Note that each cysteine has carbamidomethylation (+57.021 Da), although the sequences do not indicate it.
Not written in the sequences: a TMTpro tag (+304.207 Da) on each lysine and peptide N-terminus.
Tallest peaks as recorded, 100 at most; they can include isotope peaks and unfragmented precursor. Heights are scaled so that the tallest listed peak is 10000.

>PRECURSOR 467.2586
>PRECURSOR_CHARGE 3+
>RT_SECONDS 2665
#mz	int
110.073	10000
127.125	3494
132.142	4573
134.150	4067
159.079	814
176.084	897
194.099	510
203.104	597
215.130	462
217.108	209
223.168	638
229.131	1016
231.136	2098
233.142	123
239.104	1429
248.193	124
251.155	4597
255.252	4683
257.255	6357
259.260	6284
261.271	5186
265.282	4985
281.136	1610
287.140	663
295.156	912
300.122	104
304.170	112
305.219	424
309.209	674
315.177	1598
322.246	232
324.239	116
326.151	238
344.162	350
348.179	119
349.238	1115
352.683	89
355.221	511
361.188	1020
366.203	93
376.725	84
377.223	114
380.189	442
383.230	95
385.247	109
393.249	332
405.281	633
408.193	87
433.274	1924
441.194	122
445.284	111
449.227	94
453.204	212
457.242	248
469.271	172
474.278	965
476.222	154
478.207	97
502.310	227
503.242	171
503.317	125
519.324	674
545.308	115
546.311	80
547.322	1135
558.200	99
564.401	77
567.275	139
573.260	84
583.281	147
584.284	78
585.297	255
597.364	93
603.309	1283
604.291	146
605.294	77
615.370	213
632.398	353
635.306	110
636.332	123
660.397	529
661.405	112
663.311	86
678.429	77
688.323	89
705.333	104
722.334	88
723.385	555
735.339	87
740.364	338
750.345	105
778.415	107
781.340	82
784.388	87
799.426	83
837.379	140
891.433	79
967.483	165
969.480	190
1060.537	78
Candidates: {"QNLHEIGER": 0.95}
Mods: only the fixed ones | Theoretical neutral mass: 1398.7540 Da | Share of listed intensity explained: 36% | Bond coverage: 5 of 8 | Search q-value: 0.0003 | Order not fixed by the main ion series: E5-I6, G7-R9
Peak annotations: 110.073 [imm H] | 127.125 [reporter ion] | 132.142 [reporter ion] | 134.150 [reporter ion] | 287.140 [y2-NH3] | 344.162 [y3-NH3] | 361.188 [y3] | 405.281 [a1] | 433.274 [b1] | 457.242 [y4-NH3] | 519.324 [a2] | 547.322 [b2] | 585.297 [y5-H2O] | 603.309 [y5] | 632.398 [a3] | 660.397 [b3] | 661.405 [b3 iso1] | 740.364 [y6] | 967.483 [y8]

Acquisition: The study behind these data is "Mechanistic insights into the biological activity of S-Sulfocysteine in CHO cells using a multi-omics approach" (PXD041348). Species sampled: Cricetulus griseus. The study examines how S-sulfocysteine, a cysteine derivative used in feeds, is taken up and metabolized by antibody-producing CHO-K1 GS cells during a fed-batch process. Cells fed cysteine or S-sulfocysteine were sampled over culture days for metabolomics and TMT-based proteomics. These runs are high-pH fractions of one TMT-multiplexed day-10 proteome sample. Cleavage enzyme: trypsin. The data come from timsTOF Pro.